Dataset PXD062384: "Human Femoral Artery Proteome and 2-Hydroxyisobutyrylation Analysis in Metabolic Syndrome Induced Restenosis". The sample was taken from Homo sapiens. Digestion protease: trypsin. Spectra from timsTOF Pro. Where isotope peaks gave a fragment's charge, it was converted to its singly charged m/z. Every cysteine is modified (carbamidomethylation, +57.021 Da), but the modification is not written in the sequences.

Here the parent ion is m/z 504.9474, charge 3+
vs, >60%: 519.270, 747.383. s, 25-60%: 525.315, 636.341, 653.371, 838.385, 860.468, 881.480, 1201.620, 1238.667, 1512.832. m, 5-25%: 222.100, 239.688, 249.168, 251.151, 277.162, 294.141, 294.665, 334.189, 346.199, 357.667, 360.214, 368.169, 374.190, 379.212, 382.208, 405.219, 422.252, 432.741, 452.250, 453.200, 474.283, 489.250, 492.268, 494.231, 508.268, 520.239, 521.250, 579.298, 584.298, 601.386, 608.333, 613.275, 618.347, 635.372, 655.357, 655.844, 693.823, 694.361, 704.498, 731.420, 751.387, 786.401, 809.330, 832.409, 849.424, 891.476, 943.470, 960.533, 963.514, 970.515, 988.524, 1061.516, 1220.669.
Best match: [Delta:H(2)C(2)]-HIQNIDIQHLAGK
Reliability: very low, 35%
Other possibilities: -
Measured neutral mass: 1511.820 Da
Peak identities: {"525.315": "y5", "653.371": "y6", "881.480": "y8", "277.162": "b2", "405.219": "b3", "519.270": "b4", "747.383": "b6", "374.190": "b6++", "860.468": "b7", "988.524": "b8", "1238.667": "b10", "655.357": "b11++", "636.341": "y6-NH3", "432.741": "y8-NH3++", "970.515": "b8-H2O", "1220.669": "b10-H2O", "249.168": "a2", "960.533": "a8", "1512.832": "parent", "251.151": "int. HL", "379.212": "int. IQH"}